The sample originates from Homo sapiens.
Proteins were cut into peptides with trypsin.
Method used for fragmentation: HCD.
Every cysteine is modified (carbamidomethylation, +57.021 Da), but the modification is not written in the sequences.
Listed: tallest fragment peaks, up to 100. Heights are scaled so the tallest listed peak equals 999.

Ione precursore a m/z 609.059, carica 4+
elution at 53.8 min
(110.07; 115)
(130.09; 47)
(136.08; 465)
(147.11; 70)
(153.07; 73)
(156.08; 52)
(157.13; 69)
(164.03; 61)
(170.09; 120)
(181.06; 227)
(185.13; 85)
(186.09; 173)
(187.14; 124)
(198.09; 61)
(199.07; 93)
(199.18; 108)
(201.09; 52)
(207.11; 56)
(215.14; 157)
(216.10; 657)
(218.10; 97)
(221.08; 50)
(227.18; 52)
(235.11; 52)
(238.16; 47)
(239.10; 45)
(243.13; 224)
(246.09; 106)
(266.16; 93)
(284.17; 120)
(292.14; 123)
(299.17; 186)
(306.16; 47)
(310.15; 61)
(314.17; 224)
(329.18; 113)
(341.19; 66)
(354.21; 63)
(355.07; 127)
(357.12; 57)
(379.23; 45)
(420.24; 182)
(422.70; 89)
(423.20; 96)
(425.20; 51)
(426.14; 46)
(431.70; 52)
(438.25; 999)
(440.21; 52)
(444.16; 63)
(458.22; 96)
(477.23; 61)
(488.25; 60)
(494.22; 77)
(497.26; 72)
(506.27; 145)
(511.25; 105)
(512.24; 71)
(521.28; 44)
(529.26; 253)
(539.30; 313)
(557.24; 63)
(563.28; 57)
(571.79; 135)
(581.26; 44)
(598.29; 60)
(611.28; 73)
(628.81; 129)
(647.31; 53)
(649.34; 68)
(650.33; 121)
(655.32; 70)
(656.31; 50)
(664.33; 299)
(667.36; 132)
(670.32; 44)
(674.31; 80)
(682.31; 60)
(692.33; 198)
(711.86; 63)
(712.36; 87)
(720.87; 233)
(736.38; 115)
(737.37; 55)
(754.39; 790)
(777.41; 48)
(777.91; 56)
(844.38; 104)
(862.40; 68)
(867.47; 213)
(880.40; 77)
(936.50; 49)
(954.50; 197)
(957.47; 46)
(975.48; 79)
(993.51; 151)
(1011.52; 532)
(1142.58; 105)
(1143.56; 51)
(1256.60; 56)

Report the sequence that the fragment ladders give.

With a charge of 4+, the precursor at m/z 609.059 amounts to 2432.207 Da as a neutral molecule.

y series (read from the C-terminus; start 19.018, water plus a proton):
y1 147.11: +128.09 = K
y2 284.17: +137.06 = H
y3 341.19: +57.02 = G
y4 438.25: +97.06 = P
y5 539.30: +101.05 = T
y6 667.36: +128.06 = Q
y7 754.39: +87.03 = S
y8 867.47: +113.08 = L/I
y9 954.50: +87.03 = S
y10 1011.52: +57.02 = G
y11 1142.58: +131.06 = M
y12 1256.60: +114.02 = N
Taking the last y ion from MH+ leaves 1176.61 = an open gap

b-ion series, N-terminus onward, starting at 1.007 (a proton):
b2 216.10: +215.09 = a gap that may be N + T, or Q + S (this step gives no order)
b3 329.18: +113.08 = L/I
b4 458.22: +129.04 = E
b5 529.26: +71.04 = A
b6 692.33: +163.07 = Y
b8 880.40: +188.07 = a gap that may be G + M, or S + T (this step gives no order)

Joining the ladders at b 880.40 and y 1256.60: 297.22 = an open gap

The steps fix {215.09}LEAY{188.07}{297.22}NMGSLSQTPGHK, where a mass stands for residues that they leave open. Read L as L or I.

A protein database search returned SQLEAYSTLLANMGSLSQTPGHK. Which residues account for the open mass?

215.09 = SQ (calculated 215.091)
188.07 = ST (calculated 188.080)
297.22 = LLA (calculated 297.205)
Whole peptide: calculated 2432.201 Da, measured 2432.207.

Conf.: 99%
Identified fragments:
  438.25 y4+
  754.39 y7+
  216.10 b2+
  1011.52 y10+
  136.08 imm. Y
  539.30 y5+
  664.33 y13++
  529.26 b5+
  720.87 y14++
  314.17 internal LEA
  243.13 internal LE
  867.47 y8+
  692.33 b6+
  954.50 y9+
  299.17 internal LAN
  420.24 y4-H2O+
  186.09 internal AN
  215.14 internal TL
  993.51 y10-H2O+
  506.27 y10++
  571.79 y11++
  667.36 y6+
  628.81 y12++
  187.14 internal TL-CO
  292.14 internal PGH
  650.33 y6-NH3+
  284.17 y2+
  736.38 y7-H2O+
  110.07 imm. H
  329.18 b3+
  199.18 internal LL-CO
  246.09 internal NM
  1142.58 y11+
  511.25 b5-H2O+
  218.10 internal NM-CO
  458.22 b4+
  199.07 b2-NH3+
  266.16 y2-H2O+
  712.36 y14-NH3++
  185.13 internal LA
  674.31 b6-H2O+
  975.48 b9-H2O+
  880.40 b8+
  497.26 y10-H2O++
  512.24 b5-NH3+
  147.11 y1+
  655.32 y13-H2O++
  157.13 internal LA-CO
  649.34 y6-H2O+
  862.40 b8-H2O+
  341.19 y3+
  711.86 y14-H2O++
  198.09 b2-H2O+
  477.23 internal LEAY
  777.91 y15++ isotope
  207.11 internal AY-CO
  1256.60 y12+
  235.11 internal AY
  227.18 internal LL
  201.09 internal EA
  936.50 y9-H2O+
  777.41 y15++
  130.09 y1-NH3+
  521.28 y5-H2O+